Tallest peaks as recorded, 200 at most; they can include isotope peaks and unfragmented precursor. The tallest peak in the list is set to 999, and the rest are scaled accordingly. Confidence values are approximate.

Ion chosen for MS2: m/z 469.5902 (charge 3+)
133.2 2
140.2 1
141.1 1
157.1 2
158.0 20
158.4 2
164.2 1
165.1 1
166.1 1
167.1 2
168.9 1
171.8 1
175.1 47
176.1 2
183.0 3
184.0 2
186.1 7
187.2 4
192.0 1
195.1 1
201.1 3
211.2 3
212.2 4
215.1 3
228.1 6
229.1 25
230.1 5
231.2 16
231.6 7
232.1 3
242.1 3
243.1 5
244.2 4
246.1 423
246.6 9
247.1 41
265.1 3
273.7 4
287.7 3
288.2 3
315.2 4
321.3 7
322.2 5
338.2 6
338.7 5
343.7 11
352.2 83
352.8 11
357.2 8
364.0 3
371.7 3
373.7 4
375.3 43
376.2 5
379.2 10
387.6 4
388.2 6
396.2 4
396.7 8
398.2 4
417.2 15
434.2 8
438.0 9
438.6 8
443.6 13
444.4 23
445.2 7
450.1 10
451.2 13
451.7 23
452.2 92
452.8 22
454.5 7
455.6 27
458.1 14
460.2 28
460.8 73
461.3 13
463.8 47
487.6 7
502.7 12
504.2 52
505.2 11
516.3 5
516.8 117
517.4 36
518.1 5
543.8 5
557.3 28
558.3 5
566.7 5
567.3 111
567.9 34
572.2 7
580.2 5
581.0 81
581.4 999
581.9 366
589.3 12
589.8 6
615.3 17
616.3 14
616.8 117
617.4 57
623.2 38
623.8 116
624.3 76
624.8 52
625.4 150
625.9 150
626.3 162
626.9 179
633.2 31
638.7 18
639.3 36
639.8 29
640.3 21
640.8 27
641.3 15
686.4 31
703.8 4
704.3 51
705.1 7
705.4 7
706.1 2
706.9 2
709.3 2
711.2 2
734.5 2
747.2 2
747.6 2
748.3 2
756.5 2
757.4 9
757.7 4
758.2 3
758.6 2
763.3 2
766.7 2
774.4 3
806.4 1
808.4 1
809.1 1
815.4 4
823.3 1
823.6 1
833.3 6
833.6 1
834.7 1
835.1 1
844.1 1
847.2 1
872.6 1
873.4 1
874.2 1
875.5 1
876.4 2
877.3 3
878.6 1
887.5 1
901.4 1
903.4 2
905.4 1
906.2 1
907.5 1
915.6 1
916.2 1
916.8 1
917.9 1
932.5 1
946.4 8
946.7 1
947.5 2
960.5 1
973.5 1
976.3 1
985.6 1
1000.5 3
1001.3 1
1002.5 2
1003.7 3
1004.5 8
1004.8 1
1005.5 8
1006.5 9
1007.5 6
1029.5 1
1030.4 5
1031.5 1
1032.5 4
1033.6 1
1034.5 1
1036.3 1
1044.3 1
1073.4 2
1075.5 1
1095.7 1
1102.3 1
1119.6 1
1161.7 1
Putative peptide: [TMTpro]-RLEAEEEAR
Chance of being right: 0.99
Chemical formula: C52[13C]7H100N16[15N]2O21
Explained intensity: 46%
Backbone bonds with an ion: 6 of 8
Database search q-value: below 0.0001
Protein: Thymidylate kinase (tmk, A0A291QD58)
Protein positions: 818-826
Stretches of unproven order: R1-E3
Assigned peaks: 581.4 (b7++), 246.1 (y2+), 516.8 (b6++), 616.8 (b8++), 452.2 (b5++), 352.2 (b3++), 504.2 (y4+), 704.3 (y6+), 463.8 (precursor-H2O+++), 175.1 (y1+), 375.3 (y3+), 633.2 (y5+), 686.4 (b3-NH3+), 557.3 (b2-NH3+), 229.1 (y2-NH3+), 158.0 (y1-NH3+), 505.2 (y4+ isotope), 558.3 (b2-NH3+ isotope), 376.2 (y3+ isotope)

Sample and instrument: Material from Streptomyces formicae was analysed. Sample details: material: whole-cell biomass; medium: SFM agar; time: 5 days growth. Proteolysis was carried out with trypsin. Data were collected with CID fragmentation on Orbitrap Eclipse. Fragments were measured at unit resolution, so match them within 0.5 m/z.